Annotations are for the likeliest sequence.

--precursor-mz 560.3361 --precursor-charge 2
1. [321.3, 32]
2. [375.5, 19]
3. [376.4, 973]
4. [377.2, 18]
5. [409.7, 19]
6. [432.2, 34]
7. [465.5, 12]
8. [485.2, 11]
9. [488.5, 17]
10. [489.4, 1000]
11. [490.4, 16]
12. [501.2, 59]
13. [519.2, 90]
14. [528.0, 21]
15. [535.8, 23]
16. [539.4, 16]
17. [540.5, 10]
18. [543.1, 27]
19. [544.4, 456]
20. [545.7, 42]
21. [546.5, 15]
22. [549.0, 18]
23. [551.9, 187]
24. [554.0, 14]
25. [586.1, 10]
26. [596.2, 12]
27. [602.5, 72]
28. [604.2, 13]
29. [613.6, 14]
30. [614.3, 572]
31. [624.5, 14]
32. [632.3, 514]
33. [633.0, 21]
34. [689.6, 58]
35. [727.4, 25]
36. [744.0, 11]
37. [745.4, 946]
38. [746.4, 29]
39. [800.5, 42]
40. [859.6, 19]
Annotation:
- 376.4: y1 +K[TMT6plex]
- 489.4: y2 +I
- 602.5: y3 +I
- 689.6: y4 +S
- 800.5: y5-NH3
- 501.2: b4-NH3
- 614.3: b5-NH3
- 727.4: b6-NH3
- 377.2: y1 isotope
- 490.4: y2 isotope
Best candidate: [Acetyl]-M[Oxidation]LQSIIK[TMT6plex] - low; alternatively [Acetyl]-M[Oxidation]LQSLLK[TMT6plex] - low
Neutral mass: 1118.658 Da

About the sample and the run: Sampled organism(s): Homo sapiens. Conditions of this sample: run type: fraction series; strain: Jurkat; material: cells; health: T-cell acute lymphoblastic leukemia cell line; time: 4 hours; tmt channels: vehicle (DMSO) x3, ALV1 1 µM, ALV2 1 µM; fraction: 21. The protease used was trypsin. Mass spectrometer: Orbitrap Fusion Lumos. Fragmentation method: CID. The fragment scans are low resolution (about ±0.5 m/z).